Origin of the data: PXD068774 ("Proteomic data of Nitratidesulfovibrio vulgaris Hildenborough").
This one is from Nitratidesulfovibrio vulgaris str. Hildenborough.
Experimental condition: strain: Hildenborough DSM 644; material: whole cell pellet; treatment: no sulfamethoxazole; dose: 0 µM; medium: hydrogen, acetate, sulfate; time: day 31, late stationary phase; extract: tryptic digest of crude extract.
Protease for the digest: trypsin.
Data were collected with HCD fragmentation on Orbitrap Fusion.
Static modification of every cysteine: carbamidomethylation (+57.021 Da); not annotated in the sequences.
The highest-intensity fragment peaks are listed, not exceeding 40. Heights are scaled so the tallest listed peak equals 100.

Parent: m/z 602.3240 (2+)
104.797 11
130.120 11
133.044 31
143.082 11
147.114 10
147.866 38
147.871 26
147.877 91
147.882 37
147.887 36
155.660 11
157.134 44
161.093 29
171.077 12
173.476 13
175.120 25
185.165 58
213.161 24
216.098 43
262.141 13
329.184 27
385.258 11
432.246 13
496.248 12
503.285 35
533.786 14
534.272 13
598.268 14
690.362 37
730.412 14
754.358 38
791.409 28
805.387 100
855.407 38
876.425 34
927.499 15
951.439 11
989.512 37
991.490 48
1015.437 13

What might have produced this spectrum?
IVNM(+15.99)NIAAVDK
Certainty: 99%

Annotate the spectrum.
[(147.114, "y1"), (185.165, "a2"), (213.161, "b2"), (262.141, "y2"), (432.246, "y4"), (496.248, "y9^2"), (503.285, "y5"), (730.412, "y7"), (991.490, "y9")]
Likely co-fragmented peptide: SQLAPEQFER [z=2] - y1 175.120, b2 216.098, b3 329.184, y6 805.387, y7 876.425, y8 989.512